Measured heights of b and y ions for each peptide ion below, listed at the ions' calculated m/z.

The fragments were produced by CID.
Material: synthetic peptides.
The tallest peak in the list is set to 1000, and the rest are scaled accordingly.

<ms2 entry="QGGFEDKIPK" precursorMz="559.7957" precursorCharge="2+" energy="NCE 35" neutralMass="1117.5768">
<Mz>186.087 243.109 244.166 300.689 357.250 365.211 381.674 390.177 438.217 467.256 485.345 486.743 495.766 519.220 600.372 634.247 729.414 762.342 875.426 876.483 933.504 972.479 990.525</Mz>
<intensity>67 167 1000 133 233 67 67 100 133 300 567 367 467 300 200 167 233 133 633 267 100 300 200</intensity>
<assignment>"b2" "b3" "y2" "y5^2+" "y3" "y6^2+" "b7^2+" "b4" "b8^2+" "y8^2+" "y4" "b9^2+" "y9^2+" "b5" "y5" "b6" "y6" "b7" "b8" "y7" "y8" "b9" "y9"</assignment>
</ms2>

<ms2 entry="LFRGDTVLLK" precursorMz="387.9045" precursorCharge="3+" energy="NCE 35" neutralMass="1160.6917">
<Mz>130.602 147.113 187.144 236.678 260.197 261.160 287.202 295.158 345.682 373.281 395.216 451.277 451.758 472.349 524.811 573.397 589.309 690.357 789.425 902.509</Mz>
<intensity>20 40 20 20 60 30 20 70 30 480 50 200 100 80 1000 40 40 80 30 20</intensity>
<assignment>"y2^2+" "y1" "y3^2+" "y4^2+" "y2" "b2" "y5^2+" "b5^2+" "b6^2+" "y3" "b7^2+" "y8^2+" "b8^2+" "y4" "y9^2+" "y5" "b5" "b6" "b7" "b8"</assignment>
</ms2>

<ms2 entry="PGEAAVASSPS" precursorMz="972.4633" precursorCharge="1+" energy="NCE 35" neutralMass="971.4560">
<Mz>284.124 355.161 426.198 448.204 525.267 547.272 596.304 683.336 689.346 770.368 867.421 875.411</Mz>
<intensity>20 70 110 20 240 90 280 230 20 1000 710 20</intensity>
<assignment>"b3" "b4" "b5" "y5" "b6" "y6" "b7" "b8" "y8" "b9" "b10" "y10"</assignment>
</ms2>

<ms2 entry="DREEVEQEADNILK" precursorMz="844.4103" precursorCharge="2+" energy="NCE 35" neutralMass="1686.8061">
<Mz>260.197 272.135 373.281 401.178 487.324 508.220 530.221 543.739 601.252 602.351 629.289 644.325 658.273 673.388 714.815 758.332 771.358 786.897 802.430 886.390 930.489 1015.433 1059.532 1086.470 1158.600 1201.497 1287.643 1315.540 1416.685 1428.624 1541.708</Mz>
<intensity>60 20 30 20 310 50 90 40 50 40 120 20 100 130 280 260 20 1000 70 140 80 260 70 150 80 630 30 210 20 300 210</intensity>
<assignment>"y2" "b2" "y3" "b3" "y4" "b8^2+" "b4" "b9^2+" "b10^2+" "y5" "b5" "y11^2+" "b11^2+" "y6" "b12^2+" "b6" "b13^2+" "y13^2+" "y7" "b7" "y8" "b8" "y9" "b9" "y10" "b10" "y11" "b11" "y12" "b12" "b13"</assignment>
</ms2>